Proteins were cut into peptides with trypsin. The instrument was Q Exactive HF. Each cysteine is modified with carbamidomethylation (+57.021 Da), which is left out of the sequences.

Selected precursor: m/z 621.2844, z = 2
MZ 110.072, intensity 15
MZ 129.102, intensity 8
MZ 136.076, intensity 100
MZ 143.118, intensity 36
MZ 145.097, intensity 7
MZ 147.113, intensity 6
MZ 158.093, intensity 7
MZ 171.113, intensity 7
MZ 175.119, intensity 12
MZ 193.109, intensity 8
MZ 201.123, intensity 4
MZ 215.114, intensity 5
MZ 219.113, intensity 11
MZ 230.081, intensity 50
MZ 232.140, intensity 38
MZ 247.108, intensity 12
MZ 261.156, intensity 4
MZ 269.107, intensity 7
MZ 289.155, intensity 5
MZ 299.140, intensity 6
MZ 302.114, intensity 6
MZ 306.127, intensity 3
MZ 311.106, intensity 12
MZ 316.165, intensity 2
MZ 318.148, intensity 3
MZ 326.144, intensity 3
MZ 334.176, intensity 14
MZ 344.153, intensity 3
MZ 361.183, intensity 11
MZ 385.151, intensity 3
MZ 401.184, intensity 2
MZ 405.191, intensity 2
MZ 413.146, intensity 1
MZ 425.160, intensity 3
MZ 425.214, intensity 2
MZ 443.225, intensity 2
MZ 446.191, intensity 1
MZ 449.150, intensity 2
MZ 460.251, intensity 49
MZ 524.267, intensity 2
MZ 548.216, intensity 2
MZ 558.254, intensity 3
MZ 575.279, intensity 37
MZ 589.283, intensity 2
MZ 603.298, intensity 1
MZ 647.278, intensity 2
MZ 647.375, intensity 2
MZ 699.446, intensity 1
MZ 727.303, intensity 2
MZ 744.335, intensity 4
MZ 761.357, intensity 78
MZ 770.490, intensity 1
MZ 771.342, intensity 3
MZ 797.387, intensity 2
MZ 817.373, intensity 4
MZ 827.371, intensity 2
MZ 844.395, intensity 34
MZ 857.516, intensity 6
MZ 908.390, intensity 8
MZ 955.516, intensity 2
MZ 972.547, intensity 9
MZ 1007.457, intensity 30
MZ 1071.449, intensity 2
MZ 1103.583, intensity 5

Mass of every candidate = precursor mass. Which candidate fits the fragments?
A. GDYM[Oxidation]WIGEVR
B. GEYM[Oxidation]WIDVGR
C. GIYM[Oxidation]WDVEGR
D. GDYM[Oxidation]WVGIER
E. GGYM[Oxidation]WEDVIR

Answer: C
Ion matches (b and y): 2 for A, 2 for B, 10 for C, 1 for D and 1 for E.

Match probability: 0.99
Annotated peaks: y1 175.119, y2 232.140, y3 361.183, y4 460.251, y5 575.279, y6 761.357, y7 908.390, y8 1071.449, b2 171.113, b3 334.176, y1-NH3 158.093, y2-NH3 215.114, y3-NH3 344.153, y4-NH3 443.225, y5-NH3 558.254, y6-NH3 744.335, y7-CH4SO 844.395, y7-NH3 2+ 446.191, y8-CH4SO 1007.457, b3-H2O 316.165, a2 143.118, prec-CH4SO 2+ 589.283, WD internal 302.114, YM[Oxidation] internal 311.106, WDV internal 401.184, M[Oxidation]WD internal 449.150, M[Oxidation]WDV internal 548.216, immonium Y 136.076